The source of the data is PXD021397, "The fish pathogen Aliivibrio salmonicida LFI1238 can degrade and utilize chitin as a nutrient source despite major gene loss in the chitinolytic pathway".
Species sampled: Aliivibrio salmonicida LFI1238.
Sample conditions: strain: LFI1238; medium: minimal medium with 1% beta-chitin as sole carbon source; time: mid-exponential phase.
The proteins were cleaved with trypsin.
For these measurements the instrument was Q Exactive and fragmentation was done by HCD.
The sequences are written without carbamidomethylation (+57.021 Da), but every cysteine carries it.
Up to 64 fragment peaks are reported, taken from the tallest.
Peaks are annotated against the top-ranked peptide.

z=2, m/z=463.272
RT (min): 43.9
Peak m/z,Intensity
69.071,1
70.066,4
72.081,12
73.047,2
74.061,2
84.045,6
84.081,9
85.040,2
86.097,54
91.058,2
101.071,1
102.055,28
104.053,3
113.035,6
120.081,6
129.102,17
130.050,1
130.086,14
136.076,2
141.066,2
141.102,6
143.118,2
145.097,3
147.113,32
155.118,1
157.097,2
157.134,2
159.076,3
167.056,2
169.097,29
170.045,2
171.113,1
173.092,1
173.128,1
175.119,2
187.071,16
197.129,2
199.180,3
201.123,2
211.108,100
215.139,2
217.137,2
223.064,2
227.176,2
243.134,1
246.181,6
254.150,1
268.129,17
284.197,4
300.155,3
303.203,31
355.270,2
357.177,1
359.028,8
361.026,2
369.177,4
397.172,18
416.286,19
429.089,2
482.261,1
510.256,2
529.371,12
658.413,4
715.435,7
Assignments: {"211.108": "b2", "86.097": "imm(L/I)", "147.113": "y1", "303.203": "y3", "102.055": "imm(E)", "416.286": "y4", "397.172": "b4", "129.102": "y1-H2O", "268.129": "b3", "187.071": "internal GE", "130.086": "y1-NH3", "72.081": "imm(V)", "529.371": "y5", "84.081": "imm(K-NH3)", "715.435": "y7", "84.045": "imm(E-H2O)", "246.181": "y2", "369.177": "a4", "284.197": "internal IIG", "658.413": "y6", "300.155": "internal GEI", "159.076": "internal GE-CO", "199.180": "internal II-CO", "143.118": "internal IG-CO", "227.176": "internal II", "215.139": "internal EI-CO", "510.256": "b5", "157.097": "internal GV", "243.134": "internal EI", "171.113": "internal IG", "482.261": "a5"}
Possible identities:
  LN[-17.0265]GEIIGVK (moderate)